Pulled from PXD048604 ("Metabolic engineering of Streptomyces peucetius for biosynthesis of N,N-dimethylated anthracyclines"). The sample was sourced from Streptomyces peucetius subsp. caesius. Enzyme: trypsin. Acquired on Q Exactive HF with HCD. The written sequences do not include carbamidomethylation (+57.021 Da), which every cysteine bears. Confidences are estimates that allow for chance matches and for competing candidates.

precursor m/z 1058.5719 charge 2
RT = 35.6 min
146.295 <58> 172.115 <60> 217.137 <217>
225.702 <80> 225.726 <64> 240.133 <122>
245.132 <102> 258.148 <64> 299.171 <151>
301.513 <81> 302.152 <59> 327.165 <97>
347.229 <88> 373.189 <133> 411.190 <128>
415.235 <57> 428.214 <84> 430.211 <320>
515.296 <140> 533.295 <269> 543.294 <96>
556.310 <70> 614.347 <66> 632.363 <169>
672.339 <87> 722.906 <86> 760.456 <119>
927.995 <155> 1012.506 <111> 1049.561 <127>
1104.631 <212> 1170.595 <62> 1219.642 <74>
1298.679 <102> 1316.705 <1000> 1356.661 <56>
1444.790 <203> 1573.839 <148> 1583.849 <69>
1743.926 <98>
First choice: MIQGLEKPDSGSIKVGETVK (confidence 99%)
PTMs: none; Cleavages seen: 12 of 19; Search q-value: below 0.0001; Precursor neutral mass: 2115.129 Da; Order not fixed by the main ion series: M1-I2, S10-I13, G16-E17, T18-K20
Explained peaks: a2+ at 217.137; b2+ at 245.132; int(IQG) at 299.171; y3+ at 347.229; b3+ at 373.189; int(QGLE) at 428.214; b4+ at 430.211; y5+ at 533.295; b5+ at 543.294; y6-H2O+ at 614.347; y6+ at 632.363; b6+ at 672.339; y14++ at 722.906; y7+ at 760.456; y18-NH3++ at 927.995; b9+ at 1012.506; precursor-H2O++ at 1049.561; y11+ at 1104.631; y12+ at 1219.642; y13-H2O+ at 1298.679; y13+ at 1316.705; b13+ at 1356.661; y14+ at 1444.790; y15+ at 1573.839; b15+ at 1583.849; y17+ at 1743.926